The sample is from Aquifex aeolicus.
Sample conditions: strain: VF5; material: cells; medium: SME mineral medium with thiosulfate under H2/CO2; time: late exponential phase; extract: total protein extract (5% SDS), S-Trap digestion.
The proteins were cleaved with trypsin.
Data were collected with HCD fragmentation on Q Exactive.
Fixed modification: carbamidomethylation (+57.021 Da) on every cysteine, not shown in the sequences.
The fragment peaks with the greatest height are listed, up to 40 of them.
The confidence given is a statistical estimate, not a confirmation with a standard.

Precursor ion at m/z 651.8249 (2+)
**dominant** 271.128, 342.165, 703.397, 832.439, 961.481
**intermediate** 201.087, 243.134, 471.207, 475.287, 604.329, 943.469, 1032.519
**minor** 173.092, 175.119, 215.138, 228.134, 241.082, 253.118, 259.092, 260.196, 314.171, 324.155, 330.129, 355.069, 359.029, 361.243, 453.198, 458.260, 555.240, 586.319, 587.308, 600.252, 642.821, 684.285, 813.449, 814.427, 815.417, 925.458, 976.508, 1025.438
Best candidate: (+27.99)-ELAEEVENTIK 0.90
Monoisotopic mass: 1301.6351 Da
Precursor error: +0.1 ppm
Intensity explained: 94%
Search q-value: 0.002
Species: Aquifex aeolicus
Measured neutral mass: 1301.635 Da
Ions assigned: [(173.09, "AE-CO internal"), (201.09, "AE internal"), (215.14, "TI internal"), (241.08, "EE-H2O internal"), (243.13, "a2"), (253.12, "b2-H2O"), (259.09, "EE internal"), (260.20, "y2"), (271.13, "b2"), (314.17, "a3"), (324.16, "b3-H2O"), (330.13, "AEE internal"), (342.17, "b3"), (361.24, "y3"), (453.20, "b4-H2O"), (458.26, "y4-NH3"), (471.21, "b4"), (475.29, "y4"), (586.32, "y5-H2O"), (587.31, "y5-NH3"), (600.25, "b5"), (604.33, "y5"), (642.82, "p-H2O++"), (703.40, "y6"), (814.43, "y7-H2O"), (815.42, "y7-NH3"), (832.44, "y7"), (943.47, "y8-H2O"), (961.48, "y8"), (1025.44, "b9-H2O"), (1032.52, "y9")]